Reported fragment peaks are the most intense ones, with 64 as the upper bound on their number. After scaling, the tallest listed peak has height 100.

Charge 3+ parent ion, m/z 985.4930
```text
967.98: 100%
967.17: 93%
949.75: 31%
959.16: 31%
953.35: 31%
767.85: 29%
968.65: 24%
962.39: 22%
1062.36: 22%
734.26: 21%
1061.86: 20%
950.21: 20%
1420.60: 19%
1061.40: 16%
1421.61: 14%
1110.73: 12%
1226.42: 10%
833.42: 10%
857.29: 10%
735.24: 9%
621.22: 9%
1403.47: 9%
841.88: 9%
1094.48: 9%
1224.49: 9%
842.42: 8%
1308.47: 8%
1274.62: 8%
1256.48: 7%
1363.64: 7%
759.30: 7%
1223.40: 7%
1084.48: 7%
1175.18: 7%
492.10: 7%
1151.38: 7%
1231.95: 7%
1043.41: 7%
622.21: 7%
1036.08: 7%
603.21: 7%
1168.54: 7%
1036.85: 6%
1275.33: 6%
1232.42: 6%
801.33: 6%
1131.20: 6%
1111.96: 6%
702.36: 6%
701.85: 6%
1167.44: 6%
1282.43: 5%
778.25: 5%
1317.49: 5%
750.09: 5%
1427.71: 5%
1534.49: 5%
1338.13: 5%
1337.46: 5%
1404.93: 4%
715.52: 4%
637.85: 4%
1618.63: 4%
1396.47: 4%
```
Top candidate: LPTVFIDQEETFPTLENFVLETSER (90%)
Monoisotopic mass: 2953.4597 Da
Precursor error: -0.9 ppm
Protein match: Flavin adenine dinucleotide synthase (FAD1, P38913)
Residues: 102-126
Protein's organism: Saccharomyces cerevisiae
Neutral mass: 2953.457 Da
Order taken from the database: L1-E9, E10-T11, P13-T14, L15-E16, N17-F18, T22-R25
Fragment annotation: 767.85 -> y13(2+) | 962.39 -> y8-H2O | 734.26 -> y6 | 1061.86 -> b18(2+) | 1420.60 -> b12 | 1421.61 -> b12 M+1 | 833.42 -> y7 | 857.29 -> b15-H2O(2+) | 735.24 -> y6 M+1 | 621.22 -> y5 | 841.88 -> y14(2+) | 1094.48 -> y9 | 1256.48 -> b11-NH3 | 1363.64 -> y23-H2O(2+) | 492.10 -> y4 | 1043.41 -> b9 | 603.21 -> y5-H2O | 701.85 -> b12-H2O(2+) | 1618.63 -> b14

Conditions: Organism of origin: Saccharomyces cerevisiae. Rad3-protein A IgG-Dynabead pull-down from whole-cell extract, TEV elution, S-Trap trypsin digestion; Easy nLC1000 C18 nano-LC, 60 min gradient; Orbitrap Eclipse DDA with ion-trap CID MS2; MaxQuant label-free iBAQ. Conditions of this sample: material: Rad3-protein A immunoprecipitate (TFIIH) from whole-cell extract; medium: CSM minus leucine; extract: IgG pull-down, TEV elution, trypsin digest. Peptides were generated by digestion with trypsin. Acquisition instrument: Orbitrap Eclipse. Fragment m/z values are accurate only to about 0.5.